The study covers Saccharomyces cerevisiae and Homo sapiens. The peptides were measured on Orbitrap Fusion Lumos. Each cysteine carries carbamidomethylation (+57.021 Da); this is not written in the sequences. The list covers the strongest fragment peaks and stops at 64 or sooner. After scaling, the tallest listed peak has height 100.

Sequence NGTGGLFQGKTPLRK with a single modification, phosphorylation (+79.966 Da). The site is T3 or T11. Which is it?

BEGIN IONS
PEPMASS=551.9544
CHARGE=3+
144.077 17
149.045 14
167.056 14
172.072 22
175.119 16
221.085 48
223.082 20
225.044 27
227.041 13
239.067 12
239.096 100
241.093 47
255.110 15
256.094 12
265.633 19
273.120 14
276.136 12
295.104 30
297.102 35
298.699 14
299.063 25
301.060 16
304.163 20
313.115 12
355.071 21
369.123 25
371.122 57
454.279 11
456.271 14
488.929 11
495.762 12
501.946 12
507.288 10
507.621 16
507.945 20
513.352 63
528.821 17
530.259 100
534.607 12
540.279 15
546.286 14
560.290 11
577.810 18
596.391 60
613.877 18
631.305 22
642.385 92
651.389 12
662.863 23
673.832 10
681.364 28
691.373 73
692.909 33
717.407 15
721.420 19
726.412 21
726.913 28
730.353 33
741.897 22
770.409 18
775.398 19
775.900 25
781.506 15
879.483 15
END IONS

site: T11 | peptide: NGTGGLFQGKT[Phospho]PLRK. The modification must be on T11, not on T3, to fit y9++ at 577.810, y11++ at 662.863 and y12++ at 691.373.

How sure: 0.99
Fragment assignments: 144.08 is a2; 172.07 is b2; 255.11 is b3-H2O; 256.09 is b3-NH3; 273.12 is b3; 298.70 is y5-H3PO4++; 313.12 is b4-NH3; 495.76 is y8-NH3++; 513.35 is y4; 528.82 is y9-H3PO4++; 546.29 is parent-NH3+++; 577.81 is y9++; 596.39 is y5-H3PO4; 613.88 is y11-H3PO4++; 642.39 is y12-H3PO4++; 662.86 is y11++; 691.37 is y12++; 692.91 is y13-H3PO4++; 721.42 is y14-H3PO4++; 741.90 is y13++; 770.41 is y14++; 781.51 is y7-H3PO4; 879.48 is y7